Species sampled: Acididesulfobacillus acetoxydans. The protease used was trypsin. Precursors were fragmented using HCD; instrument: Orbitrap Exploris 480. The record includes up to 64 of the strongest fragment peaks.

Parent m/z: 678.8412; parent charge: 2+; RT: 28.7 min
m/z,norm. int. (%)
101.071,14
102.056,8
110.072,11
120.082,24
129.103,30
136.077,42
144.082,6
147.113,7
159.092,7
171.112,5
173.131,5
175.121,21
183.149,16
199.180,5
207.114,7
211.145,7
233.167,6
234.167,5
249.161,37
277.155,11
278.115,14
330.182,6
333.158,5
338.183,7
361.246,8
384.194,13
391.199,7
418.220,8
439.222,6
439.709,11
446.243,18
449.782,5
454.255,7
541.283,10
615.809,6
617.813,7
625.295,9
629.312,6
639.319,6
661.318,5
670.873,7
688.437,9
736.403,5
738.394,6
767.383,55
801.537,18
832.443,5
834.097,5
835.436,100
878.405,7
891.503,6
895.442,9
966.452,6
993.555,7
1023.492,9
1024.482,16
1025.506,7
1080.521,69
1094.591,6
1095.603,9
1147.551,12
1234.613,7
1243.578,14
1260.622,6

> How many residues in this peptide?
Peptide length = 12 residues.

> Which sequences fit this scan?
* IYGGMPLSSFER: very strong

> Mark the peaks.
102.056 E immonium
120.082 F immonium
136.077 Y immonium
175.121 y1
183.149 int(PL-CO)
211.145 int(PL)
249.161 a2
277.155 b2
278.115 int(YGG)
391.199 b4
418.220 y7^2
625.295 y5
661.318 int(PLSSFE)
835.436 y7
1023.492 y9
1080.521 y10
1243.578 y11
Likely also present: LSFVKLLPIEQPESHAAR (3+), giving y4 454.255, y5 541.283, b6 688.437, y7 767.383, y8 895.442, y9 1024.482